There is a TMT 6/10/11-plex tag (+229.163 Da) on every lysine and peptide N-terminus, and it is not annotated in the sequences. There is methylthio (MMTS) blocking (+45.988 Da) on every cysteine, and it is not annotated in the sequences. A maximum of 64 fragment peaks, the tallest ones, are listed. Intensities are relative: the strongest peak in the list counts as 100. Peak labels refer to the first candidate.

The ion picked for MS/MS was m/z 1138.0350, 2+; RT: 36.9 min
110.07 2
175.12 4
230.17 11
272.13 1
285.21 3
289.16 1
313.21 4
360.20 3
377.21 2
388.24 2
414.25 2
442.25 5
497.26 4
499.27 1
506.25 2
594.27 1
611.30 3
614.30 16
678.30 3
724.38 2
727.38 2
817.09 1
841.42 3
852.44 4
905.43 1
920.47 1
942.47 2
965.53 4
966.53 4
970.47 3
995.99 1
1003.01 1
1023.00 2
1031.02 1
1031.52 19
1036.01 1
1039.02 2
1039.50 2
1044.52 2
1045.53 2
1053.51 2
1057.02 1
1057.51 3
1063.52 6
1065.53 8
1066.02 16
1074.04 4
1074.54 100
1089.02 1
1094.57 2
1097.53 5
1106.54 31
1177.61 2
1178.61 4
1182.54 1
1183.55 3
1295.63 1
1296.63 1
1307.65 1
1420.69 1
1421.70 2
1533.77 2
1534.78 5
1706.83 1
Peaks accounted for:
y1	175.12
y2	289.16
y3	360.20
y4	497.26
y5	611.30
y6	724.38
y7	852.44
y8	965.53
y9	1094.57
b1	377.21
b2	506.25
b4	678.30
b6	905.43
y2-NH3	272.13
y5-NH3	594.27
y10-CH4SO	1177.61
y12-CH4SO	1420.69
y13-CH4SO	1533.77
b2-CH4SO	442.25
b3-CH4SO	499.27
b4-CH4SO	614.30
b5-CH4SO	727.38
b6-CH4SO	841.42
b7-CH4SO	970.47
immonium H	110.07
cleaved tag	230.17
y8 M+1	966.53
y12-CH4SO M+1	1421.70
Best match: M[Oxidation]EGDLNEM[Oxidation]EIQLNHANR
Assignment confidence: 0.90
Formula: C89[13C]4H152N27[15N]O34S2 | Error: -0.8 ppm | Backbone bonds with an ion: 13 of 16 | Order not fixed by the main ion series: G3-D4, L5-N6, E7-M8

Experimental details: Sample species: Mus musculus. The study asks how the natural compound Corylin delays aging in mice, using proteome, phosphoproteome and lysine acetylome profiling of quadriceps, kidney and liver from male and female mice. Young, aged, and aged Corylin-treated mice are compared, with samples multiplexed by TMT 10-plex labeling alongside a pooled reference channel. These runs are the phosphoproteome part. Conditions of this sample: strain: C57BL/6J; material: quadriceps muscle; extract: TiO2 phosphopeptide enrichment (acetyl-lysine flow-through); sex: male; mixed groups: young, aged, aged + Corylin, pooled reference. Proteins were cut into peptides with trypsin. Which instrument? Orbitrap Fusion Lumos.